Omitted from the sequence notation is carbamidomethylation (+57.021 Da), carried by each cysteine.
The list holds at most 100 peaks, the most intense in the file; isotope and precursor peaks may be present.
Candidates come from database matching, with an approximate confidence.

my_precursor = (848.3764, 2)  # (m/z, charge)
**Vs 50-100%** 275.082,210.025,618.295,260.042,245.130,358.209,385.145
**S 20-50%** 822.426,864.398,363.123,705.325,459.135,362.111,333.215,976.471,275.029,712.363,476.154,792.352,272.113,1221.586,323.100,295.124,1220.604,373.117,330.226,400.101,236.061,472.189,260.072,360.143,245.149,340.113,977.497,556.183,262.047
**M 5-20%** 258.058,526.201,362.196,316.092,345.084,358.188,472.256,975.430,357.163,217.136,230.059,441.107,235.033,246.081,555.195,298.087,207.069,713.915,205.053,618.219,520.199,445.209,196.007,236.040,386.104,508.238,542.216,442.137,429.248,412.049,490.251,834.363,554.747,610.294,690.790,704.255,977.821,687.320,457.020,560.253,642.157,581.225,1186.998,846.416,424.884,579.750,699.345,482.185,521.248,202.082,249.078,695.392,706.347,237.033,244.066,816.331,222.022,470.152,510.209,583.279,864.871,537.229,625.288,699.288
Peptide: SNCNPFIASSPCDVK, probability 0.99
Mods: only the fixed ones
Chemical formula: C70H110N20O25S2
Matched intensity: 18%
Bonds covered: 8 of 14
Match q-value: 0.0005
Protein match: Cytochrome B pre-mRNA-processing protein 1 (CBP1, P07252)
Protein's organism: Saccharomyces cerevisiae
Precursor neutral mass: 1694.738 Da
Order taken from the database: S1-N2, P5-F6, I7-A8, C12-K15
Fragment ions: 202.082 (b2), 345.084 (b3-NH3), 362.111 (b3), 459.135 (b4-NH3), 476.154 (b4), 521.248 (y4), 555.195 (b5-H2O), 556.183 (b5-NH3), 618.295 (y5), 687.320 (y6-H2O), 705.325 (y6), 792.352 (y7), 816.331 (b7-NH3), 976.471 (y9), 1220.604 (y11)

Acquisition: The biological source of the sample is Saccharomyces cerevisiae. The study asks how the Pet20-domain protein Mrx6, with Pet20 and Mam33, regulates mitochondrial DNA copy number in budding yeast through the Lon protease Pim1. Mitochondrial proteomes and immunoprecipitates from wild-type and mutant strains were analysed by LC-MS/MS to find proteins stabilised when the Mrx6-Pim1 interaction is lost. Conditions of this sample: material: mitochondria. Protein digestion was performed with trypsin. The instrument was impact II. Note that fragments of known charge are reported as if singly charged.